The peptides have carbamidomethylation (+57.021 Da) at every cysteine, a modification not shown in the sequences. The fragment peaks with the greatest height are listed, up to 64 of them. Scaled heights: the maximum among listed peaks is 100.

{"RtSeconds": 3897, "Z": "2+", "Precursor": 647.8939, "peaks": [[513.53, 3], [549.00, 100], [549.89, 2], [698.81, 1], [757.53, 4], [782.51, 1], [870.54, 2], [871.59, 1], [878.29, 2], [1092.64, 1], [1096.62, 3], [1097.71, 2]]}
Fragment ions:
513.53: y5
757.53: y7
870.54: y8
1096.62: y10
549.00: y10²⁺
782.51: b7
871.59: y8+i
1097.71: y10+i
Matches:
- VVPEIMIPLVGK (confidence 90%)
Modified residues: none
Formula: C61H107N13O15S
Calculated mass: 1293.7730 Da
Intensity explained: 94%
Backbone bonds with an ion: 4 of 11
Measured neutral mass: 1293.773 Da

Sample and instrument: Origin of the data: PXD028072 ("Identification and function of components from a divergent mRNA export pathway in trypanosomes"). The sample was obtained from Trypanosoma cruzi Dm28c. Sample details: strain: Dm28c; genotype: wild type. The proteins were cleaved with trypsin. Spectrometer: LTQ Orbitrap XL ETD. Fragment tolerance: 0.5 m/z.